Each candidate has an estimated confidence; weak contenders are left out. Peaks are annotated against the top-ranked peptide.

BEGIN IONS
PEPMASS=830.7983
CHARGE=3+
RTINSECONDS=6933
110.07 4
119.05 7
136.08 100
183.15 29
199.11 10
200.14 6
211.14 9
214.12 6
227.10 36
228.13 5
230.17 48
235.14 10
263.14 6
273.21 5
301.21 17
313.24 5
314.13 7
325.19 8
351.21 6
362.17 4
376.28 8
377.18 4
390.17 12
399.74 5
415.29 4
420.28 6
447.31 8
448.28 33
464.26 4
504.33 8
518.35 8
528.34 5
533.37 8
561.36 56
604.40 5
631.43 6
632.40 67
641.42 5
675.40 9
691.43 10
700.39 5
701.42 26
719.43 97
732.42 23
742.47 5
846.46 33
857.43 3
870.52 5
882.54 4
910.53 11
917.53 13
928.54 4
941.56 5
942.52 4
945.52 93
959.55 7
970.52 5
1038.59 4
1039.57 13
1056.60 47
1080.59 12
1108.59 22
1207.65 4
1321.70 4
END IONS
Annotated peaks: 504.33: y2 | 675.40: y4 | 732.42: y5 | 846.46: y6 | 959.55: y7 | 1056.60: y8 | 301.21: b1 | 448.28: b2 | 561.36: b3 | 632.40: b4 | 719.43: b5 | 945.52: b7 | 1108.59: b8 | 1207.65: b9 | 1321.70: b10 | 942.52: y7-NH3 | 1039.57: y8-NH3 | 701.42: b5-H2O | 273.21: a1 | 420.28: a2 | 533.37: a3 | 604.40: a4 | 691.43: a5 | 917.53: a7 | 1080.59: a8 | 183.15: int LP-CO | 199.11: int PE-CO | 200.14: int NL-CO | 211.14: int LP | 214.12: int VN | 227.10: int PE | 228.13: int NL | 235.14: int YV-CO | 263.14: int YV | 314.13: int SPE | 325.19: int NLP | 377.18: int YVN | 390.17: int PEY | 415.29: int GK[+229.1629] | 136.08: Imm-Y | 230.17: intact tag
Proposed peptides:
* [+229.1629]-AFLASPEYVNLPINGNGK[+229.1629]Q, almost certain
Molecular formula: C108[13C]8H182N26[15N]2O32; Monoisotopic mass: 2489.3684 Da; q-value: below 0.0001; Source protein: Glutathione S-transferase P (GSTP1, P09211); Residues: 192-210; Neutral mass: 2489.373 Da; Order not shown by the fragments: P6-E7, N16-G17, K18-Q19

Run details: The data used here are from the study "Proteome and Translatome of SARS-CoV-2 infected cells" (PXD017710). The sample material stems from Homo sapiens. Recorded for this sample: run type: fraction series; material: cells; fraction: 7. The peptides result from digestion with trypsin. Tandem mass spectra were obtained on Q Exactive HF by means of HCD fragmentation.